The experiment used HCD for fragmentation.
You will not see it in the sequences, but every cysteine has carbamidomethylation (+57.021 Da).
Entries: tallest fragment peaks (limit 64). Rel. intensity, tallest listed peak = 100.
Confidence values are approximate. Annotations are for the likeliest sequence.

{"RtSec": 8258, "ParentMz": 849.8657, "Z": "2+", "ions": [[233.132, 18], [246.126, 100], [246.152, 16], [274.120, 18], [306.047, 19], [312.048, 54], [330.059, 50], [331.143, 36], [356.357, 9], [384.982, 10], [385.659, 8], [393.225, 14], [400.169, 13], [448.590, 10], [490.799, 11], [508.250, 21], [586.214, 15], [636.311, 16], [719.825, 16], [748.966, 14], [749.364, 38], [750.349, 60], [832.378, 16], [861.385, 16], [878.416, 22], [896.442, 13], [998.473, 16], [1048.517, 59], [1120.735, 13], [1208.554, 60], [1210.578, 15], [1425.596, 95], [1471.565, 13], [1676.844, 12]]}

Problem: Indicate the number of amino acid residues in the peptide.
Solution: Its length is 14 residues.

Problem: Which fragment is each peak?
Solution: 246.126: a2+ | 1425.596: y12+ | 750.349: y6+ | 1208.554: y10+ | 1048.517: y9+ | 331.143: b3+ | 878.416: y7+ | 508.250: y4+ | 274.120: b2+ | 861.385: y7-NH3+ | 636.311: y5+ | 246.152: y2+ | 393.225: y3+

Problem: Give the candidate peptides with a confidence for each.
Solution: CLGCCGLQNQDFAR [99%]

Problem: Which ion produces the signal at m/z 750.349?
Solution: m/z: 750.349 | Ion: y6+ | Description: the last 6 residues (NQDFAR), charge 1+

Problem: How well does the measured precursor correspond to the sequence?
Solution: The computed m/z is 849.8609; the error is therefore +5.7 ppm.

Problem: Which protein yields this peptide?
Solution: Condensin complex subunit 3 (NCAPG, Q9BPX3), residues 607 to 620.

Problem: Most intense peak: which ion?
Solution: It is a2+ at m/z 246.126: the first 2 residues (CL), charge 1+, minus CO.